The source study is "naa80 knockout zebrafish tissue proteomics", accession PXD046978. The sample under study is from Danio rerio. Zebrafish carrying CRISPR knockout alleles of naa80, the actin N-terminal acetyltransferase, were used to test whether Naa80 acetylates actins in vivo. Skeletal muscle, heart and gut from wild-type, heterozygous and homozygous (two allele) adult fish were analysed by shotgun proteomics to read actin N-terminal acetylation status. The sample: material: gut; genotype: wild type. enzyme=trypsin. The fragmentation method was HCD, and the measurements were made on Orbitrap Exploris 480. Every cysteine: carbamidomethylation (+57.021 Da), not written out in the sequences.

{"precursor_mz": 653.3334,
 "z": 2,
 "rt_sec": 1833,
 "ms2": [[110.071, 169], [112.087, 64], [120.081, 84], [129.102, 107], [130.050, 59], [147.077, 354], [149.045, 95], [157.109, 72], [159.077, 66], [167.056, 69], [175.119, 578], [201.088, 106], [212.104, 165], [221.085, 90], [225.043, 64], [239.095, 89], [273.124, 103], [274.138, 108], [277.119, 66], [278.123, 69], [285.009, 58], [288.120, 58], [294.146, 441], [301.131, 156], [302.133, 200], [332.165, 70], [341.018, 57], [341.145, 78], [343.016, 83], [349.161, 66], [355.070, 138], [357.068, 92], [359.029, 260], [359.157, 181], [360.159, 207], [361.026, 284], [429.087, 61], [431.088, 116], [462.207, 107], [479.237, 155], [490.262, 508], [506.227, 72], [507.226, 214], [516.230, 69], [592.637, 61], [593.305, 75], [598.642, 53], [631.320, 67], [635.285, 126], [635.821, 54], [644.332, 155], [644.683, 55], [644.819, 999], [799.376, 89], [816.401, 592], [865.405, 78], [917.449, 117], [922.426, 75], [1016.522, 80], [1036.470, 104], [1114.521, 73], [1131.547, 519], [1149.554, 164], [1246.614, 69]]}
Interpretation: RLNGPYDTVDR
Chance of being right: 99%
PTMs: none
Elemental formula: C55H88N18O19
Theoretical neutral mass: 1304.6473 Da
Mass error: +3.8 ppm
Explained intensity: 47%
Cleavages seen: 8 of 10
Neutral mass: 1304.652 Da
Residues the ladder does not order: P5-D7
Peak identities:
  112.087 immonium R-NH3
  157.109 y1-H2O
  175.119 y1
  294.146 y5-H2O^2
  490.262 y4
  644.332 p-H2O^2
  644.819 p-NH3^2
  799.376 b7-NH3
  816.401 b7
  865.405 y7
  917.449 b8
  922.426 y8
  1016.522 b9
  1036.470 y9
  1114.521 b10-NH3
  1131.547 b10
  1149.554 y10